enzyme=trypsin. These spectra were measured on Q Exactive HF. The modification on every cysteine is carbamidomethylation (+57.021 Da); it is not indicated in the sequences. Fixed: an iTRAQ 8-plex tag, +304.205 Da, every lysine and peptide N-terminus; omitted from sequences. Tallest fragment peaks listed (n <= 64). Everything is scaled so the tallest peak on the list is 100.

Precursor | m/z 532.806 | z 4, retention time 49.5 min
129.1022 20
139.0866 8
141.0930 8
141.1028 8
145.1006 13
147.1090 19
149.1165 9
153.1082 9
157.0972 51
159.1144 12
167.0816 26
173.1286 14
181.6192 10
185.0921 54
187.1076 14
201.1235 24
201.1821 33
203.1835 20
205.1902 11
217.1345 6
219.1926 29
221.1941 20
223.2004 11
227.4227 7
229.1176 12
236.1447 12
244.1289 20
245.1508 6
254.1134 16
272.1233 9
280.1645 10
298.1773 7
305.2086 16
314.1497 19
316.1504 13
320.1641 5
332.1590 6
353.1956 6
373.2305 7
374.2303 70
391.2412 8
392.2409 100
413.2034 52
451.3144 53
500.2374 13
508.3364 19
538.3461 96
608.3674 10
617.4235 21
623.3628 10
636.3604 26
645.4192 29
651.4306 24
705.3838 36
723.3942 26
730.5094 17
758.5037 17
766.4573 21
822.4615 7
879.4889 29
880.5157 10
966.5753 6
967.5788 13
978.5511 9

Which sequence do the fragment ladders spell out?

Precursor at m/z 532.806 and 4+, hence neutral mass 2127.195 Da.

y-ion series, C-terminus onward, starting at 19.018 (water plus a proton):
y1 451.3144: +432.2966 = K(+304.21)
y2 538.3461: +87.0317 = S
y3 651.4306: +113.0845 = L/I
y4 766.4573: +115.0267 = D
y6 966.5753: +200.1180 = possibly L/I + S, or T + V (order not shown)
Gap from the last y ion to MH+: 1161.63 = a gap, not read here

b ladder as read from the N-terminus, with a proton (1.007) as the base:
b1 392.2409: +391.2336 = S with the terminal +304.21
b3 636.3604: +244.1195 = possibly F + P, or L/I + M (order not shown)
b4 723.3942: +87.0338 = S
b5 822.4615: +99.0673 = V
b6 879.4889: +57.0274 = G
b7 978.5511: +99.0622 = V

The complement of y 966.5753 lies 184.08 from b 978.5511: possibly P + S (order not shown)

These singly charged ions give only part of the sequence: S(244.1195 Da)SVGV(184.08 Da)(200.1180 Da)DLSK. L stands for leucine or isoleucine, which have the same mass.

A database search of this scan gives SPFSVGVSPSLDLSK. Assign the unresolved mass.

PF accounts for the 244.1195 gap (calc. 244.121).
SP accounts for the 184.08 gap (calc. 184.085).
SL accounts for the 200.1180 gap (calc. 200.116).
Its calculated mass is 2127.204 Da, and the precursor gives 2127.195.

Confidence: near certain, 99%
Peak annotations:
y1: 451.31
y2: 538.35
y3: 651.43
y4: 766.46
y6: 966.58
b1: 392.24
b3: 636.36
b4: 723.39
b5: 822.46
b6: 879.49
b7: 978.55
b4-18: 705.38
a3: 608.37
internal SVG: 244.13
internal SPS-18: 254.11
internal SPS: 272.12
internal PFS-18: 314.15
internal SLD: 316.15
internal PFS: 332.16
internal PSLD: 413.20
tag ion: 305.21